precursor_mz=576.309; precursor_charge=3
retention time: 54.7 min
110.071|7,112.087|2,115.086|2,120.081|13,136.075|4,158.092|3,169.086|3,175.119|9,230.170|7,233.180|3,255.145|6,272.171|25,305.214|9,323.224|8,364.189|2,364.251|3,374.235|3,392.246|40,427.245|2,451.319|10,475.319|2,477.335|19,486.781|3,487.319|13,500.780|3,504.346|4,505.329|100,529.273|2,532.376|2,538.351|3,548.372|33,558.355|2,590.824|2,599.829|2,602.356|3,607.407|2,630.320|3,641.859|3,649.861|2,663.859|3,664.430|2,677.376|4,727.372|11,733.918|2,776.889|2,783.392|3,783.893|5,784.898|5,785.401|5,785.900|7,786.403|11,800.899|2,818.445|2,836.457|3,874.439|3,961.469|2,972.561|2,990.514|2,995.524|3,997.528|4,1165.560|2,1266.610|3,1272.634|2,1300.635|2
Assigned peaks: {"y1": 175.12, "y2": 272.17, "y4": 529.27, "y5": 630.32, "y6": 727.37, "y6²⁺": 364.19, "y7": 874.44, "y8": 961.47, "y10": 1165.56, "y11": 1266.61, "b5²⁺": 427.25, "b6²⁺": 500.78, "b8²⁺": 599.83, "b9²⁺": 663.86, "y1-NH3": 158.09, "y2-NH3": 255.15, "b3-NH3": 602.36, "b5-NH3": 836.46, "b8-H2O²⁺": 590.82, "imm(R-NH3)": 112.09, "imm(F)": 120.08, "intact tag": 305.21}
Candidate: [+304.2071]-RTGFSFPTQEPR
Confidence: near certain
Mods: a TMTpro tag on the N-terminus
Monoisotopic mass: 1725.9123 Da
Matched intensity: 25%
Backbone bonds with an ion: 10 of 11
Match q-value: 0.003
Organism: Homo sapiens
Measured neutral mass: 1725.905 Da
Residues whose order the peaks leave open: G3-F4

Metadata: The sample is from Homo sapiens. The protein sample was treated with trypsin for digestion. The instrument in this experiment was Orbitrap Exploris 480; ions were fragmented by HCD.